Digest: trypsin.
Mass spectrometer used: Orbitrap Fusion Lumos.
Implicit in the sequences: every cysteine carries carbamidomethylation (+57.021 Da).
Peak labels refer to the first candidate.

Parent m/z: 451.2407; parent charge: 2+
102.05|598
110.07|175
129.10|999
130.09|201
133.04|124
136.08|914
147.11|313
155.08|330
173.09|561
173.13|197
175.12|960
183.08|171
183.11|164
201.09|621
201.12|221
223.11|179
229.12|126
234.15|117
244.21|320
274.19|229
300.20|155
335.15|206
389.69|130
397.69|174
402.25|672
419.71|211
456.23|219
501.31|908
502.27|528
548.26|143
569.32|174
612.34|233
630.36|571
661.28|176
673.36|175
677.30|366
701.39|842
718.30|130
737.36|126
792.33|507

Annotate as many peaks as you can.
m/z 175.12: y1
m/z 501.31: y4
m/z 701.39: y6
m/z 402.25: y3
m/z 201.09: b2
m/z 102.05: a1
m/z 630.36: y5
m/z 173.09: a2
m/z 612.34: y5-H2O
m/z 274.19: y2
m/z 201.12: internal EV-CO
m/z 183.08: b2-H2O
m/z 229.12: internal EV

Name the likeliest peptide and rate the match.
EAAEVQVR (prob. 0.99)

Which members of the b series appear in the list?
b2.

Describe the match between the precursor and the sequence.
The calculated m/z equals 451.2405; accordingly, the error equals +0.4 ppm.

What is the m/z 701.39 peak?
m/z 701.39 is assigned as y6, that is, the last 6 residues (AEVQVR), charge 1+.

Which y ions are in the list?
y1, y2, y3, y4, y5 and y6.